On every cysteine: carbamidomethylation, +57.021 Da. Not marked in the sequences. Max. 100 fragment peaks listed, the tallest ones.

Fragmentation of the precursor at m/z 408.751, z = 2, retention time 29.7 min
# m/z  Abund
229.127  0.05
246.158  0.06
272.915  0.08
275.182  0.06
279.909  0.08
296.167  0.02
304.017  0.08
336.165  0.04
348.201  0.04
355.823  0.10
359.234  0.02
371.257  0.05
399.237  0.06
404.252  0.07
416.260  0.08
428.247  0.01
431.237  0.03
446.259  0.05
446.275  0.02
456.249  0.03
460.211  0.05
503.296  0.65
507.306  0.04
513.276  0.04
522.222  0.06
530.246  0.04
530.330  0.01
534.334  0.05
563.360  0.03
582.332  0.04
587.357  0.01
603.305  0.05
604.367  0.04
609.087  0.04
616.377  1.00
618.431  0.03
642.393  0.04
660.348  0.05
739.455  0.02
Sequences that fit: {"SLISGIAR": "99%"}
Modifications: none; Bond coverage: 6 of 7; Precursor neutral mass: 815.487 Da; Residues the ladder does not order: S1-L2
Ion assignments:
y2-NH3 229.127
y2 246.158
y3 359.234
y4-NH3 399.237
y4 416.260
y5 503.296
y6 616.377
b7 642.393

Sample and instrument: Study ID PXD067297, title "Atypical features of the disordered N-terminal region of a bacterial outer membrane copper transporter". Origin (species): Caulobacter vibrioides NA1000. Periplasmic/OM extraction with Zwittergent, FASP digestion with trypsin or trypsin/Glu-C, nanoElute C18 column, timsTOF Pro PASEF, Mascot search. Experimental condition: strain: NA1000; medium: PYE. enzyme=trypsin. Instrument = timsTOF Pro.